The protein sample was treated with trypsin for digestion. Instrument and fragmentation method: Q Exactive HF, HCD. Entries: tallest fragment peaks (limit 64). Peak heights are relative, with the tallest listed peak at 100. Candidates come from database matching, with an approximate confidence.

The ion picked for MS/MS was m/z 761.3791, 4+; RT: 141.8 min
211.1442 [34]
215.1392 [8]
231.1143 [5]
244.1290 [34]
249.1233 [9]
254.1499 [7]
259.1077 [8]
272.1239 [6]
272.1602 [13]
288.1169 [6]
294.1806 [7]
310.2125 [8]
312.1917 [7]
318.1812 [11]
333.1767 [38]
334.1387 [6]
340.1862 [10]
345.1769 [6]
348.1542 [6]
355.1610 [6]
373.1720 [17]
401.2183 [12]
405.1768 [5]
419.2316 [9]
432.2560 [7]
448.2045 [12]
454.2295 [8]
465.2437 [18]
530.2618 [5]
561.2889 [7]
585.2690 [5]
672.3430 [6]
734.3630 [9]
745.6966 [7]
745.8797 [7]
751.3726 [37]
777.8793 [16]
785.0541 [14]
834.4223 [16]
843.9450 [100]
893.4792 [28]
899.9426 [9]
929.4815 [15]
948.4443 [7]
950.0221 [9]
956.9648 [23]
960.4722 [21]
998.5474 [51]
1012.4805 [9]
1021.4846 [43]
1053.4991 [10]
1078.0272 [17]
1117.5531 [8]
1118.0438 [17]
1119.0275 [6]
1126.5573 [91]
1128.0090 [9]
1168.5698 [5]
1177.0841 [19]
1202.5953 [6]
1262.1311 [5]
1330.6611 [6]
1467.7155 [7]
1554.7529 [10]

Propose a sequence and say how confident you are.
TAAEFGLTPIENMLSHQLERNEIDGEK (99%)

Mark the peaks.
333.18 is y3, 448.20 is y4, 561.29 is y5, 960.47 is y8, 1202.60 is y10, 1330.66 is y11, 1467.72 is y12, 734.36 is y12^2+, 1554.75 is y13, 777.88 is y13^2+, 834.42 is y14^2+, 899.94 is y15^2+, 956.96 is y16^2+, 1021.48 is y17^2+, 1078.03 is y18^2+, 1126.56 is y19^2+, 751.37 is y19^3+, 1262.13 is y22^2+, 244.13 is b3, 373.17 is b4, 1177.08 is b21^2+, 785.05 is b21^3+, 948.44 is y16-17^2+, 1012.48 is y17-18^2+, 1117.55 is y19-18^2+, 1118.04 is y19-17^2+, 355.16 is b4-18, 1168.57 is b21-17^2+, 345.18 is a4, 211.14 is internal-PI, 215.14 is internal-LT, 254.15 is internal-GLT-18, 272.12 is internal-AAE, 272.16 is internal-GLT, 294.18 is internal-LTP-18, 312.19 is internal-LTP, 318.18 is internal-FGL, 334.14 is internal-EFG, 340.19 is internal-PIE, 348.15 is internal-AEF, 405.18 is internal-AEFG, 419.23 is internal-FGLT, 454.23 is internal-PIEN, 585.27 is internal-PIENM